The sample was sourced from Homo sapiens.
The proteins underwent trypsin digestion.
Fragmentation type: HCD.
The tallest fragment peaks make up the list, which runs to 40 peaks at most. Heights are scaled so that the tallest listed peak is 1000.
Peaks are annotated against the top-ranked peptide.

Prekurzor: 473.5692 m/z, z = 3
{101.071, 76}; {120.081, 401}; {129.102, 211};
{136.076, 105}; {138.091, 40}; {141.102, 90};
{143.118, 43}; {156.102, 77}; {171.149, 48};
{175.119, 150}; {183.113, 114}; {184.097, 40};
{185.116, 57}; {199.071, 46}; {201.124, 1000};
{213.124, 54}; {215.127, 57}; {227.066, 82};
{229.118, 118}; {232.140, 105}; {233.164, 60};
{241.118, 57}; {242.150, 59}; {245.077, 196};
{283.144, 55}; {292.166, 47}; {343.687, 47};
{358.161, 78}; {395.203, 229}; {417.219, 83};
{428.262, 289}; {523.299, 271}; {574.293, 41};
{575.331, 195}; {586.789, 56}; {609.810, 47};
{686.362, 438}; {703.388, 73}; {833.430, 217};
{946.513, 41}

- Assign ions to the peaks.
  {"a2": 201.124, "y5": 686.362, "imm. F": 120.081, "y4": 523.299, "y3": 395.203, "y6": 833.430, "internal-ED": 245.077, "y1": 175.119, "b2": 229.118, "y2": 232.140, "imm. Y": 136.076, "y6 2+": 417.219, "internal-ED-H2O": 227.066, "b3": 358.161, "y9-H2O 2+": 586.789, "internal-YK": 292.166, "y5 2+": 343.687, "y7": 946.513}

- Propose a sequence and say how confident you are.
  #1 DLEDLFYKYGR	secure, 99%

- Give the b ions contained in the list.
  b2 and b3.

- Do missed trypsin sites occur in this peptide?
  1 left uncut: after K8.

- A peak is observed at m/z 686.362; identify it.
  It is y5 at m/z 686.362: the last 5 residues (YKYGR), charge 1+.